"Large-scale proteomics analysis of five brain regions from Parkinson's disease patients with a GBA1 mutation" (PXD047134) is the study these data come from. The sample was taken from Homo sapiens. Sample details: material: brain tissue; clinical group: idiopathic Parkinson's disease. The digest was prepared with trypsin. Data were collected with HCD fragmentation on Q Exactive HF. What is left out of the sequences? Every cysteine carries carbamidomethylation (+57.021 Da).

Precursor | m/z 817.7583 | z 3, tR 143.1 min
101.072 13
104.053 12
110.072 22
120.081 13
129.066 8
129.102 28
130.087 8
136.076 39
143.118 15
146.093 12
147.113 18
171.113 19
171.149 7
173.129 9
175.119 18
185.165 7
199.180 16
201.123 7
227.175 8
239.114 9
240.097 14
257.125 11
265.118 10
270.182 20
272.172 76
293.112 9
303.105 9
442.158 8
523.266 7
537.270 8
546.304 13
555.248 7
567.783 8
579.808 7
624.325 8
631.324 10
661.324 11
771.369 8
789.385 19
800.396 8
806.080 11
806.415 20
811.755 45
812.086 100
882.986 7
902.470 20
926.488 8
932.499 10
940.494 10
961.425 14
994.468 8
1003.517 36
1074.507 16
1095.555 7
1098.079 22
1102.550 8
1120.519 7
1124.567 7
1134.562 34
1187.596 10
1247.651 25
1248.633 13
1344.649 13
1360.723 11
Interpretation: QQSDLDKYIILMTLQDRNEK (confidence 99%)
Molecular formula: C105H175N29O36S | Theoretical neutral mass: 2450.2475 Da | Matched intensity: 60% | Bond coverage: 12 of 19 | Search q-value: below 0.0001 | Residues whose order the peaks leave open: S3-L5, K7-I9, R17-E19
Peak identities: 101.072 [a1], 104.053 [immonium M], 129.102 [y1-H2O], 130.087 [y1-NH3], 136.076 [immonium Y], 147.113 [y1], 199.180 [int(II-CO)], 227.175 [int(II)], 239.114 [b2-H2O], 240.097 [b2-NH3], 257.125 [b2], 442.158 [b4-NH3], 537.270 [b9-H2O(2+)], 546.304 [y4], 555.248 [b5-NH3], 567.783 [y9(2+)], 624.325 [y10(2+)], 661.324 [y5], 771.369 [y6-H2O], 789.385 [y6], 811.755 [precursor-H2O(3+)], 812.086 [precursor-NH3(3+)], 882.986 [y14(2+)], 902.470 [y7], 940.494 [y15(2+)], 961.425 [b8-NH3], 1003.517 [y8], 1074.507 [b9-NH3], 1098.079 [y18(2+)], 1134.562 [y9], 1187.596 [b10-NH3], 1247.651 [y10], 1360.723 [y11]